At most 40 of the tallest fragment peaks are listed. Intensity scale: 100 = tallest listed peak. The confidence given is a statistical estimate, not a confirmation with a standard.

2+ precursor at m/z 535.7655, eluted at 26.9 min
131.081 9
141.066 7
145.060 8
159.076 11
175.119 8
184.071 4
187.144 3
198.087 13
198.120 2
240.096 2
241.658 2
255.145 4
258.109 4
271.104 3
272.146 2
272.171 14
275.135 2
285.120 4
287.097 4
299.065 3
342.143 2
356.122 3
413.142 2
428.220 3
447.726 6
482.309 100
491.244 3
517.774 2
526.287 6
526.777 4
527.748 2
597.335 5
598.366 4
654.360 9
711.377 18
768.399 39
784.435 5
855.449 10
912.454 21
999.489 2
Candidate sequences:
1) ASGSGGGDPLPR (confident)
Modified residues: none
Intensity explained: 81%
Cleavages seen: 10 of 11
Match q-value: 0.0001
Source protein: Protein Wnt-9a (Wnt9a, Q8R5M2)
Protein positions: 274-285
Species: Mus musculus
Neutral mass: 1069.516 Da
Residues whose order the peaks leave open: P9-L10
Annotated peaks: 131.081 a2 | 141.066 b2-H2O | 145.060 int. SG | 159.076 b2 | 175.119 y1 | 198.087 b3-H2O | 255.145 y2-NH3 | 272.171 y2 | 285.120 b4-H2O | 287.097 int. GGGD | 342.143 b5-H2O | 428.220 y9++ | 447.726 y10-H2O++ | 482.309 y4 | 491.244 y11-H2O++ | 597.335 y5 | 654.360 y6 | 711.377 y7 | 768.399 y8 | 912.454 y10 | 999.489 y11

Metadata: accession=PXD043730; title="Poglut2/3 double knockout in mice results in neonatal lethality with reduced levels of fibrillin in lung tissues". Source species: Mus musculus. Proteins were subjected to digestion with trypsin. Instrument: Q Exactive; fragmentation: HCD.